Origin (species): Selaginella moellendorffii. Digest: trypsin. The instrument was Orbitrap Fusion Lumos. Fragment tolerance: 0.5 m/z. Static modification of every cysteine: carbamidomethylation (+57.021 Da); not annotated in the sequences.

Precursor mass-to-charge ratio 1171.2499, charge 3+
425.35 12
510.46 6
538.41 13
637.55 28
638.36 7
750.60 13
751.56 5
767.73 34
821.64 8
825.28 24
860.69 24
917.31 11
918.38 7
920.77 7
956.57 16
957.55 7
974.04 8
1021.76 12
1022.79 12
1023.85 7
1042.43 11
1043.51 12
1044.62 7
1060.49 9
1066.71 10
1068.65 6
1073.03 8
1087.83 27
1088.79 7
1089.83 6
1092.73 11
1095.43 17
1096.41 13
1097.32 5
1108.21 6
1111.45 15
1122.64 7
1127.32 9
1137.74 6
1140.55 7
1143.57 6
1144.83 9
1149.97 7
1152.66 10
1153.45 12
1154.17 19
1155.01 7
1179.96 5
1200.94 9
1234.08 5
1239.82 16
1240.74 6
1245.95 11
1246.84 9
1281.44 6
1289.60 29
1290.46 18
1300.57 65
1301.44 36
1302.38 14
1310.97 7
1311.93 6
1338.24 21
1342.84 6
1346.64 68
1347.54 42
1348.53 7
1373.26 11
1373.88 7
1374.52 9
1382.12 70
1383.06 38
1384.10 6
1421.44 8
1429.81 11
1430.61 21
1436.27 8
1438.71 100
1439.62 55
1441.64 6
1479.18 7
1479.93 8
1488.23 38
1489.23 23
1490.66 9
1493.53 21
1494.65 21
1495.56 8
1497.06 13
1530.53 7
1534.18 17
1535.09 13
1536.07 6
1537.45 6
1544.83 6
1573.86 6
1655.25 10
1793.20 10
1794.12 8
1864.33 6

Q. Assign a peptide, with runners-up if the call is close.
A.
  [Gln->pyro-Glu]-QAGGAGLVLANSDADGGELIADPHVLPATNVDAQSGK | 99%

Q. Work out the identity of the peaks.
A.
1087.83 y11
1200.94 y12 +L
1534.18 y15 +PHV
767.73 y15^2+
860.69 y17^2+ +AD
917.31 y18^2+ +I
1066.71 y21^2+ +GEL
1095.43 y22^2+ +G
1152.66 y23^2+ +D
1245.95 y25^2+ +DA
1289.60 y26^2+ +S
1346.64 y27^2+ +N
1382.12 y28^2+ +A
1488.23 y30^2+ +VL
1073.03 y33^3+ +AGL
425.35 b6
538.41 b7 +L
637.55 b8 +V
750.60 b9 +L
821.64 b10 +A
1137.74 b13 +NSD
1793.20 b20
1655.25 b35^2+
510.46 a7
638.36 b8 iso1
751.56 b9 iso1
1088.79 y11 iso1
1535.09 y15 iso1
1794.12 b20 iso1

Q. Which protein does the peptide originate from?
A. Uncharacterized protein AIR3L1-2 (AIR3L1-2, D8RND3), residues 397 to 433; number of other genes with the same peptide: 1.

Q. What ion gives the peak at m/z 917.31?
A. Peak m/z 917.31 -> y18^2+: the last 18 residues (IADPHVLPATNVDAQSGK), charge 2+.

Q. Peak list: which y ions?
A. y11, y12, y15, y17, y18, y21, y22, y23, y25, y26, y27, y28, y30 and y33.

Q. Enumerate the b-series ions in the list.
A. b6, b7, b8, b9, b10, b13, b20 and b35.